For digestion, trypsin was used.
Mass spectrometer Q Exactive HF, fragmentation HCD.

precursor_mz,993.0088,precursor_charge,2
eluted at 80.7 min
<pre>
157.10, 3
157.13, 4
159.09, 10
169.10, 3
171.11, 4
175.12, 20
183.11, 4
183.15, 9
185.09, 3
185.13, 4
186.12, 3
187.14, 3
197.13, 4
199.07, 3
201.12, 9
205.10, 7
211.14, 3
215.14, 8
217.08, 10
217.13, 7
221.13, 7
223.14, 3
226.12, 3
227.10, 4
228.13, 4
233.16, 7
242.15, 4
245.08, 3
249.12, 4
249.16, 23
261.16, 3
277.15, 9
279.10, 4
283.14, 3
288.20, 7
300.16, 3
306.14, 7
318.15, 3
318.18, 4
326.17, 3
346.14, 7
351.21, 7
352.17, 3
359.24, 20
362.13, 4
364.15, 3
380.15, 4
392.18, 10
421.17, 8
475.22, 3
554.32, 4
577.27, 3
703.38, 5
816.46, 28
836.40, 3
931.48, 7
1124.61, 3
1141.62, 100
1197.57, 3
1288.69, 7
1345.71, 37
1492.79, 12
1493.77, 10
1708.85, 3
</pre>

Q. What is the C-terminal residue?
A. Residue: arginine (R).

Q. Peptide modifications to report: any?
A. No.

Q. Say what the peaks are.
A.
  157.13 int. AL-CO
  175.12 y1
  183.15 int. PL-CO
  185.13 int. AL
  187.14 int. LT-CO
  197.13 int. LT-H2O
  199.07 int. DT-H2O
  205.10 int. FG
  211.14 int. PL
  215.14 int. LT
  217.08 int. DT
  221.13 int. TF-CO
  249.12 int. TF
  249.16 a2
  277.15 b2
  279.10 int. YD
  288.20 y2
  300.16 int. DAL
  306.14 int. TFG
  326.17 int. PLD
  346.14 int. DTF-H2O
  352.17 int. FGF
  359.24 y3
  362.13 int. YDT-H2O
  364.15 int. DTF
  380.15 int. YDT
  392.18 b3
  421.17 int. DTFG
  475.22 b4-H2O
  816.46 y7
  931.48 y8
  1124.61 y10-NH3
  1141.62 y10
  1288.69 y11
  1345.71 y12
  1492.79 y13
  1708.85 y15

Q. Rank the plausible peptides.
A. LYDTFGFPLDLTQDALR
Reliability: confident

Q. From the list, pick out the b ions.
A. b2 and b3.

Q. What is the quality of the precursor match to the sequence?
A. We calculate m/z 993.0044, so the error is +4.5 ppm.

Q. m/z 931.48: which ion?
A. The m/z 931.48 peak is y8, meaning the last 8 residues (DLTQDALR), charge 1+.